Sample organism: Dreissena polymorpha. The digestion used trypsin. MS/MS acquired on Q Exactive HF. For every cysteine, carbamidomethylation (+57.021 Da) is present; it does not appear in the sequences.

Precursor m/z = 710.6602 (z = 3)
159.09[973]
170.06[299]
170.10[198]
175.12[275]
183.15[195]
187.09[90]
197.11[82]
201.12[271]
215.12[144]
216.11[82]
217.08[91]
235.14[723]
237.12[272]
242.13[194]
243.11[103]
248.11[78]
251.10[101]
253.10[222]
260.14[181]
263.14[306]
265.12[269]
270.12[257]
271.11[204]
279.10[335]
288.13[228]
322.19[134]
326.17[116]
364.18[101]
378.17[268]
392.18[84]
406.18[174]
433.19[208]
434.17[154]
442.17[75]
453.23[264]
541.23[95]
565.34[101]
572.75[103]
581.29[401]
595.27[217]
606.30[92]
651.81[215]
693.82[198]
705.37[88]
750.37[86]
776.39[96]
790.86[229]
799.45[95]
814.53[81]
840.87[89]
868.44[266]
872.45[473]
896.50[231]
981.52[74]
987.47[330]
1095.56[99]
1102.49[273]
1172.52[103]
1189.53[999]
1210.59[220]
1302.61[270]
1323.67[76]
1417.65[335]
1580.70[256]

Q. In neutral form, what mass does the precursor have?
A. 2128.959 Da, obtained as 3 × (m/z − 1.00728).

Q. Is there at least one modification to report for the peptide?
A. None.

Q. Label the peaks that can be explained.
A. y1 +R = 175.12, y2 +F = 322.19, y3 +M = 453.23, y4 +Q = 581.29, y6 +YK = 872.45, y7 +D = 987.47, y8 +D = 1102.49, y9 +S = 1189.53, y9^2 = 595.27, y10 +I = 1302.61, y10^2 = 651.81, y11 +D = 1417.65, y12 +Y = 1580.70, y12^2 = 790.86, b2 +WT = 288.13, y9-NH3 = 1172.52, b2-H2O = 270.12, b3-H2O = 433.19, a2 = 260.14, int. IS = 201.12, int. YV-CO = 235.14, int. TY-CO = 237.12, int. YD-CO = 251.10, int. YV = 263.14, int. TY = 265.12, int. YD = 279.10, int. TYV = 364.18, int. VYD = 378.17, int. YDI = 392.18, int. YVYD = 541.23, Imm-W = 159.09

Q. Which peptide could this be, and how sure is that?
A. WTYVYDISDDYKQMFR (very high)